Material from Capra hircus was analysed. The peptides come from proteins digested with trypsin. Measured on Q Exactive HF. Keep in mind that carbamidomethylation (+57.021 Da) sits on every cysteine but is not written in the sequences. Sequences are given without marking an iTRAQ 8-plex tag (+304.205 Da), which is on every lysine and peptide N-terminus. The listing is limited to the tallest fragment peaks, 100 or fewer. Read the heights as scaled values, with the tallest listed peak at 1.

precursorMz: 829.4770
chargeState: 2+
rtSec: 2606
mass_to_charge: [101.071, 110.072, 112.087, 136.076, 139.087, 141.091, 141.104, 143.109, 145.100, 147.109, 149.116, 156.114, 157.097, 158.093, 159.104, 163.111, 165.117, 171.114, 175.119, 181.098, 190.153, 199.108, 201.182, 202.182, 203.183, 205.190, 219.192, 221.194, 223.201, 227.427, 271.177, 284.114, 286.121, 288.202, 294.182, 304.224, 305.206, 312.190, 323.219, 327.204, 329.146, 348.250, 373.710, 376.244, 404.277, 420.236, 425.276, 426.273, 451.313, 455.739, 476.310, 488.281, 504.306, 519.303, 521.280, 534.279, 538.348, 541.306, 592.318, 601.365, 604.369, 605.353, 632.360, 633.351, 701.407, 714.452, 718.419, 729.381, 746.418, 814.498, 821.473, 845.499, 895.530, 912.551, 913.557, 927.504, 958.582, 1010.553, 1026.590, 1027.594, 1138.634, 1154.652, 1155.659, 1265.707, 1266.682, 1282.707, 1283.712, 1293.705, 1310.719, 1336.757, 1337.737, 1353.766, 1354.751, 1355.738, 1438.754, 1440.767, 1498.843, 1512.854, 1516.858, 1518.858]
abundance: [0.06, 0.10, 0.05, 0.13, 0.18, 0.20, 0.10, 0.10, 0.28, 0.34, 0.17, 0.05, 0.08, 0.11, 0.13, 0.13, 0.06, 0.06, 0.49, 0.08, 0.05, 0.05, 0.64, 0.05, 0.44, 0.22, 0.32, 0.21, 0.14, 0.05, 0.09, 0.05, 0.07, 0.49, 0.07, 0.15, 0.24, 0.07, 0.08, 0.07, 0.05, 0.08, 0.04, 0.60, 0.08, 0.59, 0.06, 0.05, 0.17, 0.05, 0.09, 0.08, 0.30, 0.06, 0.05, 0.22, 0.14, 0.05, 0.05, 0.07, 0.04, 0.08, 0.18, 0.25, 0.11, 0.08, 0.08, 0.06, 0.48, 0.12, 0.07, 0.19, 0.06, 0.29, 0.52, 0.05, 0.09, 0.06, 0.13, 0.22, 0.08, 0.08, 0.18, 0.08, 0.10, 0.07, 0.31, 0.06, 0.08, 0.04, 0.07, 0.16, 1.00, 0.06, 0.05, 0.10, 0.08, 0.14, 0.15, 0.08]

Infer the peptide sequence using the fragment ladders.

Precursor neutral mass is 1656.939 Da (m/z 829.4770, charge state 2+).

Series: y; read from: C-terminus; start: water plus a proton (19.018):
y1 175.119: +156.101 = R
y2 288.202: +113.083 = L/I
y4 488.281: +200.079 = possibly A + E (order not shown)
y5 601.365: +113.084 = L/I
y6 714.452: +113.087 = L/I
y8 912.551: +198.099 = possibly P + T (order not shown)
y9 1026.590: +114.039 = N
y10 1154.652: +128.062 = Q
y11 1282.707: +128.055 = Q
Last y ion to whole peptide (MH+): 375.24 = A with the terminal +304.21

b ladder, starting at 1.007 for a proton, read from the N-terminus:
b1 376.244: +375.237 = A with the terminal +304.21
b2 504.306: +128.062 = Q
b3 632.360: +128.054 = Q
b4 746.418: +114.058 = N

Reading, N- to C-terminus: AQQN[198.099]LL[200.079]LR (unresolved stretches are given as masses). Read L as L or I.

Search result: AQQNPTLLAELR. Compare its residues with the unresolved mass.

Gap 198.099 -> PT (198.100)
Gap 200.079 -> AE (200.080)
Peptide mass: 1656.947 Da (calculated).

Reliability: firm
Annotated peaks:
101.071: immonium Q
112.087: immonium R-NH3
158.093: y1-NH3
175.119: y1
271.177: y2-NH3
288.202: y2
294.182: int(PTL-H2O)
312.190: int(PTL)
348.250: a1
376.244: b1
425.276: int(PTLL)
476.310: a2
488.281: y4
504.306: b2
601.365: y5
604.369: a3
632.360: b3
633.351: y11-NH3(2+)
714.452: y6
729.381: b4-NH3
746.418: b4
895.530: y8-NH3
912.551: y8
1026.590: y9
1154.652: y10
1282.707: y11